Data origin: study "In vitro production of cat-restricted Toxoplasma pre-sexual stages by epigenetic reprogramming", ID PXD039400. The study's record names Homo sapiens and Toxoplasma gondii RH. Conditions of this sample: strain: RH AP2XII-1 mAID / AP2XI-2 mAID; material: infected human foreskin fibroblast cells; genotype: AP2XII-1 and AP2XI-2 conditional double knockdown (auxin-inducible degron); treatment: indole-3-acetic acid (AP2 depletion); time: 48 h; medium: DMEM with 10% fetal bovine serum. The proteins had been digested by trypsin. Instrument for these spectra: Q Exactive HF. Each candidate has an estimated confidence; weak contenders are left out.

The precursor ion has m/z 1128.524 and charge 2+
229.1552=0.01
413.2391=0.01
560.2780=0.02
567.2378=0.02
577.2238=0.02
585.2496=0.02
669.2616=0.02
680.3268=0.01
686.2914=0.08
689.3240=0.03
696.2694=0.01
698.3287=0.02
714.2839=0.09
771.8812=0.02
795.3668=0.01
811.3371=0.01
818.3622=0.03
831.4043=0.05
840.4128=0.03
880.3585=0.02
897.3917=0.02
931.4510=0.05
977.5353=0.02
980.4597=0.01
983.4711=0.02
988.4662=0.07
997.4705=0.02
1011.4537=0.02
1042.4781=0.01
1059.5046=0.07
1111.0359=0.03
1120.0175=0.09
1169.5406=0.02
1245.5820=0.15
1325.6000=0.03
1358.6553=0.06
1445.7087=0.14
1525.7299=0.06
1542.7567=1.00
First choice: FDQADHPSLWQLEEEQQR
P(correct): 99%
Molecular formula: C98H142N28O34 | Share of listed intensity explained: 90% | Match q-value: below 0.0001 | Protein's organism: Toxoplasma gondii | Precursor neutral mass: 2255.033 Da | Residues the ladder does not order: F1-D2, Q3-D5, E15-R18
Assignments:
229.1552=0.01 (none)
413.2391=0.01 (none)
560.2780=0.02 (y4)
567.2378=0.02 (none)
577.2238=0.02 (b5)
585.2496=0.02 (none)
669.2616=0.02 (none)
680.3268=0.01 (none)
686.2914=0.08 (a6)
689.3240=0.03 (y5)
696.2694=0.01 (b6-H2O)
698.3287=0.02 (none)
714.2839=0.09 (b6)
771.8812=0.02 (y12++)
795.3668=0.01 (none)
811.3371=0.01 (b7)
818.3622=0.03 (y6)
831.4043=0.05 (y13-H2O++)
840.4128=0.03 (y13++)
880.3585=0.02 (b8-H2O)
897.3917=0.02 (none)
931.4510=0.05 (y7)
977.5353=0.02 (none)
980.4597=0.01 (none)
983.4711=0.02 (none)
988.4662=0.07 (y16-H2O++)
997.4705=0.02 (y16++)
1011.4537=0.02 (b9)
1042.4781=0.01 (y8-NH3)
1059.5046=0.07 (y8)
1111.0359=0.03 (none)
1120.0175=0.09 (precursor-NH3++)
1169.5406=0.02 (none)
1245.5820=0.15 (y9)
1325.6000=0.03 (b11)
1358.6553=0.06 (y10)
1445.7087=0.14 (y11)
1525.7299=0.06 (y12-NH3)
1542.7567=1.00 (y12)